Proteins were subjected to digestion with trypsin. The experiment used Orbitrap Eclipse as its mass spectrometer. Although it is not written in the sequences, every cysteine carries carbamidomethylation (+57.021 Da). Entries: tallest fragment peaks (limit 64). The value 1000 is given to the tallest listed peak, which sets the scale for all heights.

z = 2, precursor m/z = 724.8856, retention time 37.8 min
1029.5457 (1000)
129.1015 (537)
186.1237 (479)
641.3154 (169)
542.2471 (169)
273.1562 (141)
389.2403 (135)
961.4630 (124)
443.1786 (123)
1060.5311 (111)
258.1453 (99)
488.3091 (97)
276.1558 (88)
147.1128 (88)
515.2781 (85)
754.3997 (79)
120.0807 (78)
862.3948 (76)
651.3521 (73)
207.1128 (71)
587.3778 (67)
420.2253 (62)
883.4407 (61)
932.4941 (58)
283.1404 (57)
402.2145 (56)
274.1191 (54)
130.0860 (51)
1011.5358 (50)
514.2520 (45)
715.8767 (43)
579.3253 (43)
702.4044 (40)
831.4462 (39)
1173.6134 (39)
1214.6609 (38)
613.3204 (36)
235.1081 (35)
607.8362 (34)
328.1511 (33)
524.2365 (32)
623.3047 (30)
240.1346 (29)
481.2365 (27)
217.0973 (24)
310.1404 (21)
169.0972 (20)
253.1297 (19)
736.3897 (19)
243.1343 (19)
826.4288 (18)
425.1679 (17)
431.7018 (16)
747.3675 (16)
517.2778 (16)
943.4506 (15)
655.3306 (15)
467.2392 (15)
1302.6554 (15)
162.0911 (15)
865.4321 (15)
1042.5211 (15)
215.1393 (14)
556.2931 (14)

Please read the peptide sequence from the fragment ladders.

With a charge of 2+, the precursor at m/z 724.8856 amounts to 1447.757 Da as a neutral molecule.

Beginning at water plus a proton (19.018), read the y ions from the C-terminus:
y1 147.1128: +128.0950 = K
y2 276.1558: +129.0430 = E
y3 389.2403: +113.0845 = L/I
y4 488.3091: +99.0688 = V
y5 587.3778: +99.0687 = V
y6 702.4044: +115.0266 = D
y7 831.4462: +129.0418 = E
y8 932.4941: +101.0479 = T
y9 1029.5457: +97.0516 = P
y11 1214.6609: +185.1152 = a mass that would fit G + K
Delta mass, final y ion to intact peptide (MH+): 234.10 = a mass that would fit A + Y, or F + S, or H + P

b series | from N-terminus | start H+ (1.007):
b2 235.1081: +234.1008 = a mass that would fit A + Y, or F + S, or H + P
b4 420.2253: +185.1172 = a mass that would fit G + K
b5 517.2778: +97.0525 = P
b7 747.3675: +230.0897 = a mass that would fit E + T, or M + V
b8 862.3948: +115.0273 = D
b9 961.4630: +99.0682 = V
b10 1060.5311: +99.0681 = V
b11 1173.6134: +113.0823 = L/I
b12 1302.6554: +129.0420 = E
Last b ion to whole peptide (MH+, less water): 128.10 = K

What the steps support is [234.1008][185.1172]PTEDVVLEK; they leave the rest open. Each L may be isoleucine.

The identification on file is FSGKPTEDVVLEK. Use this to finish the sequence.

The gap of 234.1008 is FS, calculated 234.100.
The gap of 185.1172 is GK, calculated 185.116.
Total: 1447.756 Da calculated, 1447.757 Da from the precursor.

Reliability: 99%
Ion assignments:
- 147.1128: y1
- 276.1558: y2
- 389.2403: y3
- 488.3091: y4
- 587.3778: y5
- 702.4044: y6
- 831.4462: y7
- 932.4941: y8
- 1029.5457: y9
- 515.2781: y9²⁺
- 579.3253: y10²⁺
- 1214.6609: y11
- 607.8362: y11²⁺
- 651.3521: y12²⁺
- 235.1081: b2
- 420.2253: b4
- 517.2778: b5
- 747.3675: b7
- 862.3948: b8
- 431.7018: b8²⁺
- 961.4630: b9
- 481.2365: b9²⁺
- 1060.5311: b10
- 1173.6134: b11
- 1302.6554: b12
- 129.1015: y1-H2O
- 130.0860: y1-NH3
- 258.1453: y2-H2O
- 1011.5358: y9-H2O
- 217.0973: b2-H2O
- 274.1191: b3-H2O
- 402.2145: b4-H2O
- 943.4506: b9-H2O
- 1042.5211: b10-H2O
- 207.1128: a2
- 715.8767: prec-H2O²⁺
- 186.1237: internal GK
- 215.1393: internal LE-CO
- 243.1343: internal LE
- 273.1562: internal SGK
- 310.1404: internal PTE-H2O
- 328.1511: internal PTE
- 443.1786: internal PTED
- 542.2471: internal PTEDV
- 641.3154: internal PTEDVV
- 120.0807: Imm-F